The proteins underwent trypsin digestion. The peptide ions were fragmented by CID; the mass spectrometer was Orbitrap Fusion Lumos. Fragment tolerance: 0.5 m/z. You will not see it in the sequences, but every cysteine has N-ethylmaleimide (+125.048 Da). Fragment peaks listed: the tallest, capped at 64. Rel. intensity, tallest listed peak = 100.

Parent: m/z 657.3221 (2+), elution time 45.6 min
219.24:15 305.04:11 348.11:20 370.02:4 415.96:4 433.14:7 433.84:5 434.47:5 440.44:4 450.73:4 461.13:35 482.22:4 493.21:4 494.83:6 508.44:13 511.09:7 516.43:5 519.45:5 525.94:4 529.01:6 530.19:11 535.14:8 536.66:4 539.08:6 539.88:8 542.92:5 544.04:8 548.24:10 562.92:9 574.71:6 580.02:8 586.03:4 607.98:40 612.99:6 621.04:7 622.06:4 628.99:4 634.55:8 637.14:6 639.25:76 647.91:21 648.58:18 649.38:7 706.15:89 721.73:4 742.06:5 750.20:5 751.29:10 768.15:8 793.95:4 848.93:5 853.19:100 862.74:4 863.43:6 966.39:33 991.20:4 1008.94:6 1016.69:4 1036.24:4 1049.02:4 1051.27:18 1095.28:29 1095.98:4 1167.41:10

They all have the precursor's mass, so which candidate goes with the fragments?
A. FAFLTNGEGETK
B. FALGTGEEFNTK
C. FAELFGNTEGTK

C; FAELFGNTEGTK. How many b and y ions does each candidate match? 8 for A, 4 for B and 14 for C.

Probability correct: 99%
Identified fragments: 219.24 (b2), 305.04 (y3), 348.11 (b3), 433.14 (a4), 461.13 (b4), 535.14 (y5), 548.24 (y10(2+)), 607.98 (b5), 706.15 (y7), 751.29 (a7), 853.19 (y8), 966.39 (y9), 991.20 (b9-18), 1095.28 (y10), 1167.41 (b11)